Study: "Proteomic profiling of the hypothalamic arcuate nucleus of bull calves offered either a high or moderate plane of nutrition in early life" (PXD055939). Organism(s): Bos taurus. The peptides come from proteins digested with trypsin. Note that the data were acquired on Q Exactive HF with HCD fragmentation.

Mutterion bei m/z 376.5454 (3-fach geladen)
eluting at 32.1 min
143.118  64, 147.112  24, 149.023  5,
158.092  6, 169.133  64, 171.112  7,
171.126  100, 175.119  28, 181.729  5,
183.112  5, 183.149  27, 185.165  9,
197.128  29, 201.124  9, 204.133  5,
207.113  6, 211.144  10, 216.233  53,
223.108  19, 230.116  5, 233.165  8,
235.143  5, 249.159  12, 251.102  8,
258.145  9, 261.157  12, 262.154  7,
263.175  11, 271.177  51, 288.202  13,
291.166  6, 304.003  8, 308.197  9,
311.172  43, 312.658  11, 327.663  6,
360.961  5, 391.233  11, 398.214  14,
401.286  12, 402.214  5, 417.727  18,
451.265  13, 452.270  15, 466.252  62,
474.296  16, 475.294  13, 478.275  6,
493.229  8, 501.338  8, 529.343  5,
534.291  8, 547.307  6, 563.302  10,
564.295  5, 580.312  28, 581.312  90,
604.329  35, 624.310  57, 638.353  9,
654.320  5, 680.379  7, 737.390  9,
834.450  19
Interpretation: VPPLC[+57.0215]SSIVR
P(correct): 0.80
Other possibilities: VPLEQLC[+57.0215]LR 0.05
Different peptides fit this precursor.
Neutral mass: 1126.614 Da
Fragment assignments for the first candidate: 175.119 (y1) | 474.296 (y4) | 834.450 (y7) | 417.727 (y7^2) | 466.252 (y8^2) | 311.172 (y8^3) | 197.128 (b2) | 654.320 (b6) | 158.092 (y1-17) | 169.133 (a2) | 308.197 (int PPL)